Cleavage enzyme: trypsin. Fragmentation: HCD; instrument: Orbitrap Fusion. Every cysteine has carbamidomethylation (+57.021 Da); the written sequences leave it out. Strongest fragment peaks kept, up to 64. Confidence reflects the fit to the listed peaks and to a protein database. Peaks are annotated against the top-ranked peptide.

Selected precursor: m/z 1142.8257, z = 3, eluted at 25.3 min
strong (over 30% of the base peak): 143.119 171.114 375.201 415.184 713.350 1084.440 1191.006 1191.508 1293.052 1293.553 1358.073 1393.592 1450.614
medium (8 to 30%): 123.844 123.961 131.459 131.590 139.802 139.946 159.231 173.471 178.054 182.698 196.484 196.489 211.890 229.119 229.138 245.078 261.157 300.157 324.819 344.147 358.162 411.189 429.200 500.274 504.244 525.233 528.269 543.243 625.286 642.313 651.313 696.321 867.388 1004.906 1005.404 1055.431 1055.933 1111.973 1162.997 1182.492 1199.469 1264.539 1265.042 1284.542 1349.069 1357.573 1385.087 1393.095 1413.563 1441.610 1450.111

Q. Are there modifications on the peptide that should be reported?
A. Negative.

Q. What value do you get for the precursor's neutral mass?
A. From (m/z − 1.00728) × 3 we get 3425.455 Da.

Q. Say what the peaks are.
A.
- y2, 261.157
- y3, 375.201
- y4, 504.244
- y5, 651.313
- y7, 867.388
- y9, 1084.440
- y10, 1199.469
- y12, 1413.563
- y17++, 1004.906
- y18++, 1055.431
- y19++, 1111.973
- y21++, 1191.006
- y22++, 1264.539
- y23++, 1293.052
- y24++, 1357.573
- y25++, 1393.095
- y26++, 1450.111
- b2, 171.114
- b3, 300.157
- b4, 415.184
- b5, 528.269
- b6, 642.313
- b7, 713.350
- y21-NH3++, 1182.492
- y23-NH3++, 1284.542
- y24-NH3++, 1349.069
- y26-NH3++, 1441.610
- b6-NH3, 625.286
- b7-NH3, 696.321
- a2, 143.119
- a5, 500.274
- internal VE, 229.119
- internal ED, 245.078
- internal VED, 344.147
- internal EDL, 358.162
- y17++ M+1, 1005.404
- y18++ M+1, 1055.933
- y21++ M+1, 1191.508
- y22++ M+1, 1265.042
- y23++ M+1, 1293.553
- y24++ M+1, 1358.073
- y25++ M+1, 1393.592

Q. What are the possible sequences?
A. AVEDLNAEGFGTLTSQDHQDVDGCSEFENNK (0.99)

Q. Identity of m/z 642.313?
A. The peak at m/z 642.313 is assigned to b6, which represents the first 6 residues (AVEDLN), charge 1+.